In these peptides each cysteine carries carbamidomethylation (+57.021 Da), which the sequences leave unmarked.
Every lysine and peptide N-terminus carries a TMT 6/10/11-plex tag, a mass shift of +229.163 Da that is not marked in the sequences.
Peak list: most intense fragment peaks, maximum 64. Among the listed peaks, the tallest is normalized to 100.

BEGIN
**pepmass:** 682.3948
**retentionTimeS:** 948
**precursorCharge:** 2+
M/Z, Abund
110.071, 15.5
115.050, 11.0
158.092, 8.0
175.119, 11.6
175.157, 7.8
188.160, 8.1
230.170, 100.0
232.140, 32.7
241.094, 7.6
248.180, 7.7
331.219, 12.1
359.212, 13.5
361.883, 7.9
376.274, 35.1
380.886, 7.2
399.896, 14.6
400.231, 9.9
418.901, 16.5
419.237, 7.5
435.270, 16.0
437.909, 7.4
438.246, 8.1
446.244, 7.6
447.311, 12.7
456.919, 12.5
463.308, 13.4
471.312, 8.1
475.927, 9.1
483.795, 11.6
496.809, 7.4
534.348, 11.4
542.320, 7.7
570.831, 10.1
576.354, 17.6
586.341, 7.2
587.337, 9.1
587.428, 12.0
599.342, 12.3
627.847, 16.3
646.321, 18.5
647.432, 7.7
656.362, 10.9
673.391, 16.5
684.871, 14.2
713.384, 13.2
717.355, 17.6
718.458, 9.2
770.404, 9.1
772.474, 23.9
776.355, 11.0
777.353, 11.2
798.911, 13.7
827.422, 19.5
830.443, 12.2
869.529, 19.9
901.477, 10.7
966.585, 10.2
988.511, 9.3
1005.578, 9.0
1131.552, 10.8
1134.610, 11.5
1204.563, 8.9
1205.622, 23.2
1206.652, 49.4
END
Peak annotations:
  376.274 y1+ +K
  463.308 y2+ +S
  534.348 y3+ +A
  647.432 y4+ +L
  718.458 y5+ +A
  1005.578 y8+ +SAE
  359.212 b1+ +E
  446.244 b2+ +S
  646.321 b4+ +AE
  717.355 b5+ +A
  830.443 b6+ +L
  901.477 b7+ +A
  988.511 b8+ +S
  331.219 a1+
  673.391 precursor-H2O++
  230.170 intact tag
Matches:
  ESAEALASK: 99%
Elemental formula: C53[13C]8H104N12[15N]2O20
Theoretical neutral mass: 1362.7760 Da
Precursor error: -0.7 ppm
Protein match: Shootin-1 (SHTN1, A0A8V0ZT01)
Position in protein: 104-112
Measured neutral mass: 1362.775 Da

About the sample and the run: This one is from Gallus gallus. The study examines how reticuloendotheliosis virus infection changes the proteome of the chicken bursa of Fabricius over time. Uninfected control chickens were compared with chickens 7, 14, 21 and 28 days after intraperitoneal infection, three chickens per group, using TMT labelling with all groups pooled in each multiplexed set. Conditions of this sample: strain: specific-pathogen-free chicken; material: bursa of Fabricius; fraction: 5. The protease here was trypsin. The instrument was Q Exactive Plus, and the fragmentation method was HCD.